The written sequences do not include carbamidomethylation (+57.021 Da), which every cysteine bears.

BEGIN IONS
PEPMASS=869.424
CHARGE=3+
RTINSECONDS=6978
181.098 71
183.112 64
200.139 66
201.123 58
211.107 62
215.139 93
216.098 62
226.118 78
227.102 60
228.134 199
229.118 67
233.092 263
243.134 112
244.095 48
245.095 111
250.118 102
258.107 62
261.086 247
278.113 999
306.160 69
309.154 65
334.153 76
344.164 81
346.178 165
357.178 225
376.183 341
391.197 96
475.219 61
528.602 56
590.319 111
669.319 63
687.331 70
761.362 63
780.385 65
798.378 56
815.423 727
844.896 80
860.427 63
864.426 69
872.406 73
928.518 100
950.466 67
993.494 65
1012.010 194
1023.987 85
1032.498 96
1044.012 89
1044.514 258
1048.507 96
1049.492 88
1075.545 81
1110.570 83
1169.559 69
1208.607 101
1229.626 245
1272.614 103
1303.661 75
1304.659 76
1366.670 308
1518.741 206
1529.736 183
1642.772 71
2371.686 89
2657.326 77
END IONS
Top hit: YNIEPM[+15.9949]VTLYHWDLPQTINDK - confident, 99%
Formula: C119H176N28O36S
Calculated monoisotopic mass: 2605.2523 Da
Explained intensity: 60%
Bond coverage: 10 of 20
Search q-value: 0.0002
Protein: beta-glucosidase (MEDL_24488, A0A8S3RP85)
Position in protein: 136-156
Taxon: Mytilus edulis
Measured neutral mass: 2605.250 Da
Residues the ladder does not order: Y1-N2, P5-L9, W12-D13, P15-Q16, T17-I18, N19-K21
Assignments: 376.183: y3, 590.319: y5, 815.423: y7, 928.518: y8, 1229.626: y10, 1366.670: y11, 1529.736: y12, 1044.012: y17²⁺, 278.113: b2, 391.197: b3, 1012.010: y17-CH4SO²⁺, 261.086: b2-NH3, 250.118: a2, 183.112: internal VT-H2O, 200.139: internal NI-CO, 201.123: internal VT, 215.139: internal TL, 226.118: internal PQ, 227.102: internal EP, 228.134: internal NI, 229.118: internal DL, 243.134: internal IE, 245.095: internal PM[+15.9949], 344.164: internal PM[+15.9949]V, 357.178: internal NIE, 669.319: internal PQTIND

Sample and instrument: The biological material was derived from Mytilus edulis. Sample conditions: material: digestive gland mitochondria; extract: phosphoprotein enrichment; treatment: normoxic control. Peptides were produced with trypsin as the protease. Instrument of acquisition: Q Exactive.